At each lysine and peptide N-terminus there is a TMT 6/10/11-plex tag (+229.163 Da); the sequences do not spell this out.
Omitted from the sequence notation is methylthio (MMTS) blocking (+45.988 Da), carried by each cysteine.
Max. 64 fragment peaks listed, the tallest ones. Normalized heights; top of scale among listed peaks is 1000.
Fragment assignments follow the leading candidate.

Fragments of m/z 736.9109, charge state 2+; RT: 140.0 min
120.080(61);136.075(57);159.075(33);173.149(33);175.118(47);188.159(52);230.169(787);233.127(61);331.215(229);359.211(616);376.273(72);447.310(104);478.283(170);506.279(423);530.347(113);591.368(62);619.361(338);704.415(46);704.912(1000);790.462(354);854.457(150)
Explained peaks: 376.27: y1; 447.31: y2; 854.46: y5; 359.21: b1; 506.28: b2; 619.36: b3; 530.35: y3-64; 790.46: y5-64; 331.22: a1; 478.28: a2; 591.37: a3; 704.91: p-64^2; 120.08: imm F; 136.08: imm Y; 230.17: tag ion
Candidate: EFIPYM[Oxidation]AK, 0.99
Modified residues: oxidation on M6 | Calculated mass: 1471.8151 Da | Bonds covered: 5 of 7 | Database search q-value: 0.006 | Observed mass: 1471.807 Da | Stretches of unproven order: P4-M6

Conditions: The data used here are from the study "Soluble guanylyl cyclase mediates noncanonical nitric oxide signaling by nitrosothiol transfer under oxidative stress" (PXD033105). The study's record names Mus musculus and Rattus norvegicus. Proteins were digested with trypsin. Instrument for these spectra: Q Exactive HF.